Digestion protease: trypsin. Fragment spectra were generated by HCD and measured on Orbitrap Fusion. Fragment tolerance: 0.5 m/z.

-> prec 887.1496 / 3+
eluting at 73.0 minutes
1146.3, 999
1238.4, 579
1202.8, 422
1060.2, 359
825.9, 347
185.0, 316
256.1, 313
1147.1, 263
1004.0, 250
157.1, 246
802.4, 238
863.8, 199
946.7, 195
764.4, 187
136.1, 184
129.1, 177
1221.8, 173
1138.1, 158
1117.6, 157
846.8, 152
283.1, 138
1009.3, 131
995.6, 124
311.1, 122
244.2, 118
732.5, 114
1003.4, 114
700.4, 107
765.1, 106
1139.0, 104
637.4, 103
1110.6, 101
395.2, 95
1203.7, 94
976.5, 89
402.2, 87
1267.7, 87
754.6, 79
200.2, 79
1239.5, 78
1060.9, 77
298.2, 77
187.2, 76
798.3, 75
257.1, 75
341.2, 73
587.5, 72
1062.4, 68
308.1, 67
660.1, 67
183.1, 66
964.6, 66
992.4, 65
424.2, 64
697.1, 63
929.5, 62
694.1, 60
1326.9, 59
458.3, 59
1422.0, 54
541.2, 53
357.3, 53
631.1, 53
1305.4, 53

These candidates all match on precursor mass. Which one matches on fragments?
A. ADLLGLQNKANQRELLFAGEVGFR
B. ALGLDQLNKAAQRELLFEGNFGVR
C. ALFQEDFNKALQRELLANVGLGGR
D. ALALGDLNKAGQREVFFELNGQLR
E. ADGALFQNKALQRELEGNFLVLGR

Option D.

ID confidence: very high, 99%
Ions assigned:
- a2 or y1-18, 157.1
- b2, 185.0
- b3, 256.1
- a4, 341.2
- b6, 541.2
- y5, 587.5
- y6, 700.4
- y12^2, 754.6
- y21^3, 802.4
- y22^3, 825.9
- y14^2, 846.8
- y23^3, 863.8
- y16^2, 946.7
- y8, 976.5
- y17^2, 1003.4
- y18^2, 1060.2
- y19^2, 1117.6
- y20^2, 1146.3
- y21^2, 1202.8
- y22^2, 1238.4